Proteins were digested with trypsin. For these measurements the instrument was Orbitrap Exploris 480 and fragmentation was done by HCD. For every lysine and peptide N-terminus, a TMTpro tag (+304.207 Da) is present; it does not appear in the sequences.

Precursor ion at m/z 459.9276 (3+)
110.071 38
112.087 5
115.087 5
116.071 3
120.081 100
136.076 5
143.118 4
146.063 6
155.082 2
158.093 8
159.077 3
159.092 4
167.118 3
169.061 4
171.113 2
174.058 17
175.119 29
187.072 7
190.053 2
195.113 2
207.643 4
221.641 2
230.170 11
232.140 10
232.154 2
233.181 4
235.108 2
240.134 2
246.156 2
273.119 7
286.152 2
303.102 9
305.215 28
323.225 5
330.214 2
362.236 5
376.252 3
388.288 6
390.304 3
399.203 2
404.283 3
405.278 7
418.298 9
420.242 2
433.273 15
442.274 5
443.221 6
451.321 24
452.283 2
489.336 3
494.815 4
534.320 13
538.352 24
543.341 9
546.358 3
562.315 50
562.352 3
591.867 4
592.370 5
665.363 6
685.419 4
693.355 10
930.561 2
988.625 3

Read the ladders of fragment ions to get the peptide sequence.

Precursor at m/z 459.9276 and 3+, hence neutral mass 1376.761 Da.

Stepping through the y ions from the C-terminus, beginning from water plus a proton (19.018):
y1 451.321: +432.303 = K(+304.21)
y2 538.352: +87.031 = S
y3 685.419: +147.067 = F
From the end of the y ladder to the whole peptide (MH+): 692.35 = a gap (residues unknown)

b series | from N-terminus | start H+ (1.007):
b1 362.236: +361.229 = G with the terminal +304.21
b2 433.273: +71.037 = A
b3 562.315: +129.042 = E
b4 693.355: +131.040 = M
Taking water and the last b ion from MH+ leaves 666.40 = a gap (residues unknown)

GAEMFSK matches; calculated mass 1376.762 Da.

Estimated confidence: almost certain, 98%
Explained peaks:
- 120.081: imm. F
- 562.315: b3
- 305.215: whole tag
- 451.321: y1
- 538.352: y2
- 433.273: b2
- 534.320: a3
- 693.355: b4
- 405.278: a2
- 665.363: a4
- 362.236: b1
- 685.419: y3
- 235.108: internal FS